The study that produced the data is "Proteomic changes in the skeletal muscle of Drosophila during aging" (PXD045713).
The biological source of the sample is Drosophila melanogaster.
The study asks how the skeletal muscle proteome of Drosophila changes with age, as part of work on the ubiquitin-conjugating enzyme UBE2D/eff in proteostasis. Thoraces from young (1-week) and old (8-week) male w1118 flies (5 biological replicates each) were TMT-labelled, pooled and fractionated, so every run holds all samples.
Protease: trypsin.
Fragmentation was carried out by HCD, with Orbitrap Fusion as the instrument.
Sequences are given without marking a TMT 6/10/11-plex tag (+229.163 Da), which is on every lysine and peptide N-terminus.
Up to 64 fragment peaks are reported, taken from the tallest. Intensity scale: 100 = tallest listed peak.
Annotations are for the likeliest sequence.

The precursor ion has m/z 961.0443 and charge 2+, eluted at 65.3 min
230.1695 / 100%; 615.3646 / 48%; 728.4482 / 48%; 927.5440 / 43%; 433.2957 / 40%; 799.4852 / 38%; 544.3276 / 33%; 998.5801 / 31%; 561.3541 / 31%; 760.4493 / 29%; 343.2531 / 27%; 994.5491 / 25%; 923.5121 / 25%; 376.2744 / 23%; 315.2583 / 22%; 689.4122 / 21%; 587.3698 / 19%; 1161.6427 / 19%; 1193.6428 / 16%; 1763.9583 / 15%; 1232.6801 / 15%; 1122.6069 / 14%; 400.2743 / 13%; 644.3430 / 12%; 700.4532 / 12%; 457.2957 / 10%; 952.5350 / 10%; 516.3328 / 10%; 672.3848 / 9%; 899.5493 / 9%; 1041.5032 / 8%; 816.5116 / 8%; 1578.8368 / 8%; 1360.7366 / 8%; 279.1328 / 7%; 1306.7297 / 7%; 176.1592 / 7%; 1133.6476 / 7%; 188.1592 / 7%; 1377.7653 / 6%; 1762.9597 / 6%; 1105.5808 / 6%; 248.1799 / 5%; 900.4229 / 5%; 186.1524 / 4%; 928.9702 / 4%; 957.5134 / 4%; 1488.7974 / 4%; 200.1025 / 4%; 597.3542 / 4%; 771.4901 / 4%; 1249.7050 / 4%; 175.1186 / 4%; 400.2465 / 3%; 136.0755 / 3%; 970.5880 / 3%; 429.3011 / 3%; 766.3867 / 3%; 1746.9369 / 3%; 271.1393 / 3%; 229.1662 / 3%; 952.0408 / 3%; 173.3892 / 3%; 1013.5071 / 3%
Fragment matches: 376.27 y(1) +K; 433.30 y(2) +G; 561.35 y(3) +Q; 689.41 y(4) +Q; 760.45 y(5) +A; 923.51 y(6) +Y; 994.55 y(7) +A; 1122.61 y(8) +Q; 1193.64 y(9) +A; 1306.73 y(10) +L; 1377.77 y(11) +A; 1578.84 y(14) +GGS; 343.25 b(1) +L; 400.27 b(2) +G; 457.30 b(3) +G; 544.33 b(4) +S; 615.36 b(5) +A; 728.45 b(6) +L; 799.49 b(7) +A; 927.54 b(8) +Q; 998.58 b(9) +A; 1161.64 b(10) +Y; 1232.68 b(11) +A; 1360.74 b(12) +Q; 1488.80 b(13) +Q; 672.38 y(4)-NH3; 1105.58 y(8)-NH3; 597.35 b(5)-H2O; 315.26 a(1); 429.30 a(3); 516.33 a(4); 587.37 a(5); 700.45 a(6); 771.49 a(7); 899.55 a(8); 970.59 a(9); 1133.65 a(10); 952.04 p-H2O²⁺; 952.54 p-NH3²⁺; 200.10 internal AQ; 271.14 internal AQA; 136.08 immonium Y; 230.17 whole tag
What it could be:
1. LGGSALAQAYAQQGK (0.99)
Modified residues: only the fixed ones; Error: -4.9 ppm; Intensity explained: 87%; Bonds covered: 14 of 14; Protein match: Phosphoribosylformylglycinamidine synthase (Pfas, P35421); Taxon: Drosophila melanogaster; Measured neutral mass: 1920.074 Da; Order not fixed by the main ion series: none